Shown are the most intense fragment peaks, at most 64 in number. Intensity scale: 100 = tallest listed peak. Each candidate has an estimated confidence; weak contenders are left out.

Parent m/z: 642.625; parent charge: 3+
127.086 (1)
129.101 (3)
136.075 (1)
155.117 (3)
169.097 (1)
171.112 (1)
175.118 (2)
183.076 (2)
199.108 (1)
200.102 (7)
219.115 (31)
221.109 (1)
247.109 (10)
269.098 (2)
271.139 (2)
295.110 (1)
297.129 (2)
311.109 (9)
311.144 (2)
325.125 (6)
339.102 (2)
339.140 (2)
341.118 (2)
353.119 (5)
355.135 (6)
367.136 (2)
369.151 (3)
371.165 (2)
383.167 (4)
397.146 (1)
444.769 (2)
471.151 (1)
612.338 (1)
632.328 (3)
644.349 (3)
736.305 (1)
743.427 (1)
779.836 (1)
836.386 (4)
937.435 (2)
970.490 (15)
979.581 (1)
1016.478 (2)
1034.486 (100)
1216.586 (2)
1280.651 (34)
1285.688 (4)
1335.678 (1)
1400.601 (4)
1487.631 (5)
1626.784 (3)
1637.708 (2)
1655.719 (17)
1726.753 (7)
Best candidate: AQAPASPYNDYEGRKGDS (90%)
Modified residues: none | Chemical formula: C81H120N24O31 | Bond coverage: 5 of 17 | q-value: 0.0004 | Source protein: Retinoic acid-induced protein 3 (Gprc5a, Q8BHL4) | Position in protein: 339-356 | Order not fixed by the main ion series: A1-Q2, P7-S18
Assigned peaks: 1400.601 -> y12 | 1487.631 -> y13 | 779.836 -> y14++ | 1655.719 -> y15 | 1726.753 -> y16 | 200.102 -> b2 | 271.139 -> b3 | 1637.708 -> y15-H2O | 183.076 -> b2-NH3 | 136.075 -> Y immonium

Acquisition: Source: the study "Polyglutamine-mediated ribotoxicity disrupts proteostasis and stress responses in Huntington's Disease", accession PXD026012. Species in the dataset: Homo sapiens and Mus musculus. Sample conditions: method: HCD, Orbitrap MS/MS peak list (MaxQuant). Digestion: trypsin. Fragments with a clear isotope pattern were recalculated as singly charged ions.